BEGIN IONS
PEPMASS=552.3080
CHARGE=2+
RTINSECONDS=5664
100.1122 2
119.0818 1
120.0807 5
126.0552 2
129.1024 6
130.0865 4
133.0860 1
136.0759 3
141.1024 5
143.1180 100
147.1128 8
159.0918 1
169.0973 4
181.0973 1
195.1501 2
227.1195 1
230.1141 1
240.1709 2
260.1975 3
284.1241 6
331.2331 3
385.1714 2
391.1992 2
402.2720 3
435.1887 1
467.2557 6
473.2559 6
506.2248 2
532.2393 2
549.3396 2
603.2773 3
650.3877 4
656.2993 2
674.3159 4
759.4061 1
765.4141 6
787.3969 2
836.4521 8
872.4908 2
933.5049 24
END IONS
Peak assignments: 147.1128 (y1 +K) | 260.1975 (y2 +L) | 331.2331 (y3 +A) | 402.2720 (y4 +A) | 549.3396 (y5 +F) | 650.3877 (y6 +T) | 765.4141 (y7 +D) | 836.4521 (y8 +A) | 933.5049 (y9 +P) | 467.2557 (y9++) | 129.1024 (y1-H2O) | 130.0865 (y1-NH3) | 143.1180 (a1) | 240.1709 (a2) | 141.1024 (int PA-CO) | 169.0973 (int PA) | 284.1241 (int PAD) | 385.1714 (int PADT) | 391.1992 (int TFAA) | 435.1887 (int ADTF) | 532.2393 (int PADTF) | 603.2773 (int PADTFA) | 120.0807 (imm. F)
Proposed sequence: [+57.0215]-IPADTFAALK - 90%
Calculated mass: 1102.6023 Da
Intensity explained: 85%
Protein: Ras GTPase-activating-like protein IQGAP1 (IQGAP1, P46940)
Position in protein: 232-241
Taxon: Homo sapiens
Observed mass: 1102.601 Da
Order not shown by the fragments: none

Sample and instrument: The sample was sourced from Homo sapiens. Experimental condition: material: skin stratum corneum (tape strip); clinical group: actinic keratosis lesion. Protease used: trypsin. Run on Q Exactive, fragmented with HCD.